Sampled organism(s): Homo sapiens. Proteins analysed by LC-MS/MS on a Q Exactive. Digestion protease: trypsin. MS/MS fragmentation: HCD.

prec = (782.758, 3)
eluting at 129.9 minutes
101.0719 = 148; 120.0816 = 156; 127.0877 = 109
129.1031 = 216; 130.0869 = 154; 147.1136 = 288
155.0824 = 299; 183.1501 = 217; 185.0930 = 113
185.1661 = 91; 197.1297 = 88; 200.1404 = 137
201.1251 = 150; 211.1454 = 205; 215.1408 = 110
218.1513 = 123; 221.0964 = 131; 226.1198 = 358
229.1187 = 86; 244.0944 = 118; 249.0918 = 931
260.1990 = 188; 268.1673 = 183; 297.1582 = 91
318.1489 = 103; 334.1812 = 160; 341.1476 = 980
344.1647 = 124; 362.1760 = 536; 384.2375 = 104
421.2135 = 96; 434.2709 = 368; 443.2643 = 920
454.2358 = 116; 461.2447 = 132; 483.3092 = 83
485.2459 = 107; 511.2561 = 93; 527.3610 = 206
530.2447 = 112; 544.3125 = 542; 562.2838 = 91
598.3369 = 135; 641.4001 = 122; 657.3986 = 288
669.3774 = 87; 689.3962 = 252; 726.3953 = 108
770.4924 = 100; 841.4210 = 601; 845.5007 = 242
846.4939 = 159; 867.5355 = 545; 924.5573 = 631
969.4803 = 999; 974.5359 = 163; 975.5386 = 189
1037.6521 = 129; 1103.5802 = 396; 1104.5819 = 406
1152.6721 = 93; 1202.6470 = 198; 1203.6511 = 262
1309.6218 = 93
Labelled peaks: 147.11 -> y1 | 218.15 -> y2 | 443.26 -> y4 | 544.31 -> y5 | 657.40 -> y6 | 867.54 -> y8 | 434.27 -> y8^2 | 924.56 -> y9 | 1037.65 -> y10 | 1152.67 -> y11 | 689.40 -> y14^2 | 384.24 -> b3 | 483.31 -> b4 | 598.34 -> b5 | 669.38 -> b6 | 726.40 -> b7 | 841.42 -> b8 | 421.21 -> b8^2 | 969.48 -> b9 | 485.25 -> b9^2 | 562.28 -> b11^2 | 1309.62 -> b13 | 129.10 -> y1-H2O | 130.09 -> y1-NH3 | 201.13 -> y2-NH3 | 200.14 -> a2 | 127.09 -> int(PG-CO) | 155.08 -> int(PG) | 183.15 -> int(PL-CO) | 197.13 -> int(IT-H2O) | 211.15 -> int(PL) | 215.14 -> int(IT) | 226.12 -> int(QP) | 229.12 -> int(DL) | 244.09 -> int(DQ) | 268.17 -> int(LGP) | 297.16 -> int(PQA) | 341.15 -> int(DQP) | 454.24 -> int(PGADL) | 511.26 -> int(PGADLG) | 101.07 -> imm Q
Rank 1: NLRVN[Deamidated]AGDQPGADLGPLITPQAK
Estimated probability: 0.85
Competing matches: N[Deamidated]LRVNAGDQPGADLGPLITPQAK (confidence 0.15)
Localization is not certain.
Chemical formula: C101H168N30O34
Intensity explained: 67%
Cleavages seen: 17 of 22
Source protein: Methylmalonate-semialdehyde/malonate-semialdehyde dehydrogenase [acylating], mitochondrial (ALDH6A1, Q02252)
Protein's organism: Homo sapiens
Precursor neutral mass: 2345.252 Da
Stretches of unproven order: N1-R3, P10-G11, P16-L17, P20-Q21